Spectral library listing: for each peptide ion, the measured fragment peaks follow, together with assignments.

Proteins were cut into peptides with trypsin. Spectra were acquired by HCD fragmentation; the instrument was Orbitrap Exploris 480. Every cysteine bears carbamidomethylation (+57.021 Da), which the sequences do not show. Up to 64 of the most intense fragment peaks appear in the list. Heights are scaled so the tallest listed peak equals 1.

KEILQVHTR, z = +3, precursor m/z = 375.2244
120.08 0.30
127.09 0.07
129.07 0.07
129.10 1.00
130.09 0.15
136.08 0.13
143.12 0.10
147.11 0.20
157.13 0.13
167.08 0.30
167.12 0.11
169.10 0.08
175.12 0.52 [y1]
183.11 0.07
191.12 0.09
195.09 0.07
195.11 0.08
197.13 0.12
199.11 0.21
199.18 0.12
200.14 0.07
201.01 0.11
201.12 0.06
202.98 0.11
207.12 0.14 [y3^2]
213.12 0.07
215.14 0.45
225.12 0.07
227.10 0.10
228.98 0.48
240.14 0.07 [b2-H2O]
241.12 0.11 [b2-NH3]
242.15 0.12
243.13 0.10
272.17 0.15
276.17 0.23 [y2]
282.12 0.09
298.17 0.06 [b5-NH3^2]
311.68 0.09 [y5-H2O^2]
312.17 0.11 [y5-NH3^2]
357.18 0.07
359.70 0.09
369.55 0.14 [prec-NH3^3]
371.23 0.09 [b3]
377.22 0.17 [y6^2]
386.24 0.11
409.23 0.14
413.23 0.50 [y3]
414.72 0.06
441.77 0.07
467.29 0.06 [b4-NH3]
484.31 0.10 [b4]
489.28 0.08 [y8-H2O^2]
506.28 0.09
506.71 0.12
512.29 0.42 [y4]
523.27 0.31
623.33 0.15 [y5-NH3]
635.30 0.08
640.36 0.42 [y5]
652.31 0.40
731.30 0.13
736.41 0.08 [y6-NH3]
753.43 0.38 [y6]
ID confidence: 0.99